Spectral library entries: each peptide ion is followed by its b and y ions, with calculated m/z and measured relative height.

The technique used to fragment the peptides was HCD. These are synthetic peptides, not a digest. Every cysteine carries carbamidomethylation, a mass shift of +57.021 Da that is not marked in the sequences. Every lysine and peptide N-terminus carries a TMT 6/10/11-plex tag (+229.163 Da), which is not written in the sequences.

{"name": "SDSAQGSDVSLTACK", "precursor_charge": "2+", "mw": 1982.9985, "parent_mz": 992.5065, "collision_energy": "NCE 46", "mz_array": [317.202,376.276,432.229,519.261,536.306,590.298,607.344,708.391,718.357,775.378,821.475,834.409,862.410,908.507,977.437,1007.576,1076.506,1163.538], "intensity_array": [22,30,100,48,26,30,26,11,20,9,4,4,5,4,33,2,4,4], "assignment": ["b1","y1","b2","b3","y2","b4","y3","y4","b5","b6","y5","y14^2","b7","y6","b8","y7","b9","b10"]}

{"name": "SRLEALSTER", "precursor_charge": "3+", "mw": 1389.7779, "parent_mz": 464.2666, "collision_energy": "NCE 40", "mz_array": [175.119,237.155,293.697,304.162,317.202,358.219,393.737,405.209,450.279,473.303,492.241,493.795,537.799,544.319,605.325,608.840,676.362,715.430,786.467,805.405,899.551,918.489,986.583], "intensity_array": [100,28,3,9,7,36,24,14,19,2,65,25,2,8,30,11,39,8,7,19,4,15,3], "assignment": ["y1","b2^2","b3^2","y2","b1","b4^2","b5^2","y3","b6^2","b2","y4","b7^2","y9^2","b8^2","y5","b9^2","y6","b4","b5","y7","b6","y8","b7"]}

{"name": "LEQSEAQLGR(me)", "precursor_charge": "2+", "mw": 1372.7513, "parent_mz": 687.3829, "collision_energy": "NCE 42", "mz_array": [189.135,246.156,343.254,359.240,472.297,487.299,558.336,600.355,687.387,774.410,816.430,887.467,902.469,1015.526,1031.512,1185.631], "intensity_array": [89,11,59,17,61,8,38,39,100,19,63,42,15,26,19,4], "assignment": ["y1","y2","b1","y3","b2","y4","y5","b3","b4","y7","b5","b6","y8","b7","y9","b9"]}

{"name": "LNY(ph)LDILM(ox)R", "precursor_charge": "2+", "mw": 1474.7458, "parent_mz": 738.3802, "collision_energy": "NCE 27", "mz_array": [175.119,322.154,343.254,435.238,457.297,548.323,813.411,928.438,1019.463,1041.522,1133.506,1154.606,1301.641], "intensity_array": [26,9,22,8,5,86,6,100,6,25,14,16,13], "assignment": ["y1","y2","b1","y3","b2","y4","b4","b5","y7","b6","y8","b7","b8"]}

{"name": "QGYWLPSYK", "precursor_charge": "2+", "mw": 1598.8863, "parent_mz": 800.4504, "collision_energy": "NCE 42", "mz_array": [358.229,362.216,376.276,415.250,539.339,578.314,626.371,723.424,764.393,836.508,877.477,1022.587,1061.562,1242.672], "intensity_array": [52,1,43,58,23,99,16,100,56,14,19,3,1,1], "assignment": ["b1","y4^2","y1","b2","y2","b3","y3","y4","b4","y5","b5","y6","b7","y8"]}

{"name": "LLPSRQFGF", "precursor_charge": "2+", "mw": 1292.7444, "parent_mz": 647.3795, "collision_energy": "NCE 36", "mz_array": [166.086,223.108,343.254,370.176,398.766,419.714,456.338,462.795,498.235,536.329,553.391,640.423,654.336,741.368,796.524,838.421,951.505], "intensity_array": [14,17,76,5,28,1,100,8,2,7,2,19,5,4,6,85,54], "assignment": ["y1","y2","b1","y3","b5^2","y7^2","b2","b6^2","y4","b7^2","b3","b4","y5","y6","b5","y7","y8"]}

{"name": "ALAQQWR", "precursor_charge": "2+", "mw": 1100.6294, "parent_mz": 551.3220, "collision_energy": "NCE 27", "mz_array": [175.119,301.207,361.198,414.291,485.328,489.257,613.387,617.315,688.353,741.446,801.437,927.525], "intensity_array": [100,70,12,39,31,7,45,10,24,66,34,23], "assignment": ["y1","b1","y2","b2","b3","y3","b4","y4","y5","b5","y6","b6"]}

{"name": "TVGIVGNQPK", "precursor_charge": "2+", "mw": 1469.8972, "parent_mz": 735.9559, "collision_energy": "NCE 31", "mz_array": [331.218,376.276,430.286,473.328,487.308,570.851,600.392,601.387,699.460,715.430,756.482,772.451,870.525,871.520,984.604,998.583,1041.625,1140.694], "intensity_array": [36,4,38,100,23,2,56,18,52,11,11,63,23,57,8,54,43,26], "assignment": ["b1","y1","b2","y2","b3","y9^2","b4","y3","b5","y4","b6","y5","b7","y6","y7","b8","y8","y9"]}

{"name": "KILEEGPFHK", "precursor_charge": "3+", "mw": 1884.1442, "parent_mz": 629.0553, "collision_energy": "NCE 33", "mz_array": [257.171,294.218,330.705,350.760,376.276,379.232,407.302,407.742,471.823,472.264,513.335,536.344,564.855,587.428,593.327,613.381,660.403,686.916,700.512,755.445,757.456,813.596,814.477,942.639,943.520,1071.681,1072.562,1128.703,1185.646,1372.824], "intensity_array": [43,13,6,29,100,34,38,89,60,20,72,86,79,14,7,25,23,49,6,20,24,6,29,15,11,25,11,13,6,7], "assignment": ["y2^2","b1^2","y3^2","b2^2","y1","y4^2","b3^2","y5^2","b4^2","y6^2","y2","b5^2","b6^2","b1","y8^2","b7^2","y3","b8^2","b2","b9^2","y4","b3","y5","b4","y6","b5","y7","b6","y8","b8"]}